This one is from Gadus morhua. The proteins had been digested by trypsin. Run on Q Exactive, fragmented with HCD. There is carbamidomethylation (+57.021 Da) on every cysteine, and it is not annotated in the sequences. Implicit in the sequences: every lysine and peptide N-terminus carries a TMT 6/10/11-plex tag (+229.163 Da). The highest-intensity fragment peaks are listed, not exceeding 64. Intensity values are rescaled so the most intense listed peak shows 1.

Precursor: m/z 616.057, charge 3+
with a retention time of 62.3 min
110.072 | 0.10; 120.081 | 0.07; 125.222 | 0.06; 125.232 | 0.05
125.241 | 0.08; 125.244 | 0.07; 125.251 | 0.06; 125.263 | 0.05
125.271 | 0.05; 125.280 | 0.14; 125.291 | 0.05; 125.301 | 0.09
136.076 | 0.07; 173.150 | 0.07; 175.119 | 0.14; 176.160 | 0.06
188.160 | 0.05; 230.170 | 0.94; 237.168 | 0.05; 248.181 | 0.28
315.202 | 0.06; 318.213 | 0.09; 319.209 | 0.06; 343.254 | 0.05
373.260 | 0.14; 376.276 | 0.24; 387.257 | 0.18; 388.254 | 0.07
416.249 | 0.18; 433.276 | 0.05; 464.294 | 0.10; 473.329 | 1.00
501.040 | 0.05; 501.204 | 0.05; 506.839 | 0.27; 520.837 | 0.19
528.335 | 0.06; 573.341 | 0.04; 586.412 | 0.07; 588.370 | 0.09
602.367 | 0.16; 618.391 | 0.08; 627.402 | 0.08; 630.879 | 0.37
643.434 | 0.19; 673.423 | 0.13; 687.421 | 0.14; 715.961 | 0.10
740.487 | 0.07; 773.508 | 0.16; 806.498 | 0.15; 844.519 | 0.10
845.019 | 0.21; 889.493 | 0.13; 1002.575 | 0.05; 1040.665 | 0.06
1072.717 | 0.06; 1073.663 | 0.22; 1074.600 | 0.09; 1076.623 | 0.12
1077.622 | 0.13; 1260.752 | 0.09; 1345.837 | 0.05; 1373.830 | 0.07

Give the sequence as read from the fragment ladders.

With a charge of 3+, the precursor at m/z 616.057 amounts to 1845.149 Da as a neutral molecule.

Take water plus a proton (19.018) as the start and read the y series from the C-terminus:
y1 376.276: +357.258 = K(+229.16)
y2 473.329: +97.053 = P
y3 586.412: +113.083 = L/I
y4 643.434: +57.022 = G
y5 806.498: +163.064 = Y
y? 1073.663: +267.165 = a gap that this step does not resolve
The last y ion falls 772.49 short of MH+, which corresponds to a gap, perhaps K(+229.16) + W, after taking off the terminal +229.16

b series, reading in from the N-terminus, initial value a proton (1.007):
b1 416.249: +415.242 = W with the terminal +229.16
b2 773.508: +357.259 = K(+229.16)
b? 1040.665: +267.157 = a gap that this step does not resolve
b? 1260.752: +220.087 = a gap, perhaps G + Y
b? 1373.830: +113.078 = L/I
Gap between the last b ion and the whole peptide (MH+, less water): 454.32 = a gap, perhaps K(+229.16) + P

Combined: WK[gap 267.157]YGLPK. These steps give only the mass of each gap. Mass does not tell L from I, so L stands for either.

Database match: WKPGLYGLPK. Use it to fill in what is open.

Gap 267.157 -> PGL (267.158)
Whole peptide: calculated 1845.149 Da, measured 1845.149.

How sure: 99%
Identified fragments: 376.28 y_1 +K, 473.33 y_2 +P, 237.17 y_2(2+), 586.41 y_3 +L, 643.43 y_4 +G, 806.50 y_5 +Y, 1073.66 y_8 +PGL, 715.96 y_9(2+) +K, 416.25 b_1 +W, 773.51 b_2 +K, 387.26 b_2(2+), 464.29 b_4(2+) +PG, 1040.67 b_5 +L, 520.84 b_5(2+), 602.37 b_6(2+) +Y, 1260.75 b_7 +G, 630.88 b_7(2+), 1373.83 b_8 +L, 687.42 b_8(2+), 388.25 a_1, 1345.84 a_8, 136.08 imm(Y), 230.17 intact tag
Likely interfering peptide: IGQVIMSVR, charge 2, m/z 616.37; its peaks: 175.12 y_1, 528.34 b_3, 627.40 b_4, 740.49 b_5, 889.49 y_8